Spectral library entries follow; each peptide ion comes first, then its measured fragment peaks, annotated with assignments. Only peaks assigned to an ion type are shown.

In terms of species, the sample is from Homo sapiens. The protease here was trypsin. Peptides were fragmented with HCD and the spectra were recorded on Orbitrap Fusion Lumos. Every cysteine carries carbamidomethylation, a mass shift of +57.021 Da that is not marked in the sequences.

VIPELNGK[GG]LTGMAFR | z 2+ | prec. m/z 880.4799
185.165 13 a2
227.102 18 internal PE
340.187 12 internal IPE
581.281 11 y5
682.337 21 y6
765.406 12 y13-H2O++
765.888 19 y13-NH3++
774.405 100 y13++
795.423 17 y7
1094.578 29 y9
1191.598 8 y10-NH3
1208.619 33 y10
1321.709 20 y11
1547.800 25 y13
Confidence in the match: confident

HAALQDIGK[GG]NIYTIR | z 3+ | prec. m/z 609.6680
175.119 34 y1
181.109 8 a2
186.123 24 y3-H2O++
200.140 8 internal NI-CO
209.103 37 b2
228.133 11 internal NI
242.149 8 internal LQ
280.140 14 b3
288.204 15 y2
389.252 22 y3
391.201 10 internal NIY
393.225 20 b4
511.292 19 y7++
521.286 18 b5
534.308 21 y4-H2O
552.315 100 y4
596.341 12 y9++
636.312 85 b6
665.398 36 y5
749.395 29 b7
779.441 89 y6
806.415 18 b8
807.418 19 b8 iso1
1021.579 22 y7
1061.578 16 y8-NH3
1078.600 69 y8
Confidence in the match: confident